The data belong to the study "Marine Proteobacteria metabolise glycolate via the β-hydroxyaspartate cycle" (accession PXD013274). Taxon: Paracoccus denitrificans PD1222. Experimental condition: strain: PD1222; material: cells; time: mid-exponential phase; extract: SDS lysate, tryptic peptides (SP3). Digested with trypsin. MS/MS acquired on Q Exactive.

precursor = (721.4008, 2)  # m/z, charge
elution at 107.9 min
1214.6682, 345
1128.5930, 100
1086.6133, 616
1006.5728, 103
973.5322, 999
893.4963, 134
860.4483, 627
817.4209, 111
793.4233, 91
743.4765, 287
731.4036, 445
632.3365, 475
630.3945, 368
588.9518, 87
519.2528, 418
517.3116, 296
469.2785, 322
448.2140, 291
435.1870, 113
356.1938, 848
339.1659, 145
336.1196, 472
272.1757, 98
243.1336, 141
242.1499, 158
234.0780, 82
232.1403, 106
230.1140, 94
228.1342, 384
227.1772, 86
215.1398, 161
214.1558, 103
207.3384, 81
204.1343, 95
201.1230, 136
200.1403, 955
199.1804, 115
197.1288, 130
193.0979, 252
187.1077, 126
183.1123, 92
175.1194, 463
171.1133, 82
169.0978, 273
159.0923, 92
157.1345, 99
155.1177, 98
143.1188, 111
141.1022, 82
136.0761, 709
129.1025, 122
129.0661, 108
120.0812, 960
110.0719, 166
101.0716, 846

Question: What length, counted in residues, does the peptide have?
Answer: Residues: 13.

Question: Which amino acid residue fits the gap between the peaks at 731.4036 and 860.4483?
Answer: The step is 129.0447; glutamate (E) has residue mass 129.0426 and matches it.

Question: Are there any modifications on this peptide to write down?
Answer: No, none to report.

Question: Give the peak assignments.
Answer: 175.1194 (y1 +R); 232.1403 (y2 +G); 448.2140 (y4 +SE); 519.2528 (y5 +A); 632.3365 (y6 +L); 731.4036 (y7 +V); 860.4483 (y8 +E); 973.5322 (y9 +L); 1086.6133 (y10 +I); 1214.6682 (y11 +Q); 228.1342 (b2 +NL); 356.1938 (b3 +Q); 469.2785 (b4 +I); 339.1659 (b3-NH3); 200.1403 (a2); 199.1804 (internal IL-CO); 214.1558 (internal LQ-CO); 215.1398 (internal LE-CO); 227.1772 (internal IL); 242.1499 (internal LQ); 243.1336 (internal LE); 101.0716 (imm Q)

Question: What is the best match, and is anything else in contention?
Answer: NLQILEVLASEGR
Est. probability: 0.90

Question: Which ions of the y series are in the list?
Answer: y1, y2, y4, y5, y6, y7, y8, y9, y10 and y11.

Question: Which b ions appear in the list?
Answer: b2, b3 and b4.